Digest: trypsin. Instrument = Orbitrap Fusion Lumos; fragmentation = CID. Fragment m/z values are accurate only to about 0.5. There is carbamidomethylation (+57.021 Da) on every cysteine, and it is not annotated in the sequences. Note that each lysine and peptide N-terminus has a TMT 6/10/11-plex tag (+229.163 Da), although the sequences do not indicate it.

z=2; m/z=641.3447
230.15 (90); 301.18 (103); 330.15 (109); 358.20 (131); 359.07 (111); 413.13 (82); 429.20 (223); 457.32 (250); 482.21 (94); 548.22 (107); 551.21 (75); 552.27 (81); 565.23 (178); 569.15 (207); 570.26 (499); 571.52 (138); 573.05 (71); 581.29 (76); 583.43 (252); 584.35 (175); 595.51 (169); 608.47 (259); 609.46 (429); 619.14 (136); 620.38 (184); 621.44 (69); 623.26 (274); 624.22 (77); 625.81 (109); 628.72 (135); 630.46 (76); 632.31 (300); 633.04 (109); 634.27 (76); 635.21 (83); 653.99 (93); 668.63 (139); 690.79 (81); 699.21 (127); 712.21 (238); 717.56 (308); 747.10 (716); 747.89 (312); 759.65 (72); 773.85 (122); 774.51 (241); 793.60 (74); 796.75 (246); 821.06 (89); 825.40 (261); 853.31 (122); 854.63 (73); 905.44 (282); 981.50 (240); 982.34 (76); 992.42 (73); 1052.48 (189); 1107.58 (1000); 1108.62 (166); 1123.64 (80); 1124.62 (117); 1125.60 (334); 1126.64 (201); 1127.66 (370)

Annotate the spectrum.
565.23 = y5+; 712.21 = y6+ +F; 825.40 = y7+ +L; 981.50 = y9+ +GV; 301.18 = b1+ +A; 358.20 = b2+ +G; 457.32 = b3+ +V; 570.26 = b4+ +L; 717.56 = b5+ +F; 774.51 = b6+ +G; 905.44 = b7+ +M; 992.42 = b8+ +S; 1107.58 = b9+ +D; 548.22 = y5-NH3+; 330.15 = a2+; 632.31 = precursor-H2O++; 982.34 = y9+ M+1; 1108.62 = b9+ M+1

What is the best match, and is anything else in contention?
AGVLFGMSDR
Conf.: 99%

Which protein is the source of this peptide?
Dopamine beta-hydroxylase (DBH, P09172), residues 83 to 92.

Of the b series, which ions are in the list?
b1, b2, b3, b4, b5, b6, b7, b8 and b9.

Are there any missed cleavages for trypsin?
No missed cleavages.